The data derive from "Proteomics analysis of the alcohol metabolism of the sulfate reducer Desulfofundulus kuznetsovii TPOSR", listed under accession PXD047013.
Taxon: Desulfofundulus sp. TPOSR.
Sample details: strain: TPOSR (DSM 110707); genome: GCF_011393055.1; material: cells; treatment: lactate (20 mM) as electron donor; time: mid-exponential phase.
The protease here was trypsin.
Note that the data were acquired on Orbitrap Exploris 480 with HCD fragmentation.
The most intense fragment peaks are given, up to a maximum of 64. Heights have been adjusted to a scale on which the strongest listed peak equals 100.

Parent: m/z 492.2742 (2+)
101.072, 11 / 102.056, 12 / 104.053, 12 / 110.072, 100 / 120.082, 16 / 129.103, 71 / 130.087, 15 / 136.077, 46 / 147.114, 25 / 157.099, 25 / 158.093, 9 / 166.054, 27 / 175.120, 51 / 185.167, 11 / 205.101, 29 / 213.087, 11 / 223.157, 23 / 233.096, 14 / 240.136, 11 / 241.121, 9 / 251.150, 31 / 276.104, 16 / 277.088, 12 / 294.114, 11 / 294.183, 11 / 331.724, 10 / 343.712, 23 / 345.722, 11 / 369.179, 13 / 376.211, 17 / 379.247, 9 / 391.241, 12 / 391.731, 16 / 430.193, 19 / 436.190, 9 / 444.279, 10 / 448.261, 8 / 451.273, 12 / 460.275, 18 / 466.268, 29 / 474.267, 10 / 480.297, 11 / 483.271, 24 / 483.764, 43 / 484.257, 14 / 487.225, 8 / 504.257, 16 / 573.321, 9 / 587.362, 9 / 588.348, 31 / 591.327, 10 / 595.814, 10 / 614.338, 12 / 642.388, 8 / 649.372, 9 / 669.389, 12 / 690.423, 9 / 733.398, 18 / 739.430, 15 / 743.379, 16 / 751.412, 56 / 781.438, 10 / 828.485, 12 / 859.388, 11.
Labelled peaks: 166.054 [y1 +M[+15.9949]], 294.114 [y2 +Q], 504.257 [y4 +PL], 733.398 [y6 +KT], 251.150 [b2 +HL], 379.247 [b3 +K], 480.297 [b4 +T], 690.423 [b6 +PL], 345.722 [b6(2+)], 102.056 [y1-CH4SO], 276.104 [y2-H2O], 277.088 [y2-NH3], 487.225 [y4-NH3], 828.485 [y7-H2O], 223.157 [a2], 460.275 [parent-CH4SO(2+)], 483.271 [parent-H2O(2+)], 483.764 [parent-NH3(2+)], 101.072 [imm Q], 104.053 [imm M], 110.072 [imm H]
Candidate sequences:
1. HLKTPLQM[+15.9949] | very high, 98%
Formula: C43H74N12O12S | Calculated mass: 982.5270 Da | Precursor error: +7.0 ppm | Bond coverage: 5 of 7 | Neutral mass: 982.534 Da | Termini: one end was not made by the enzyme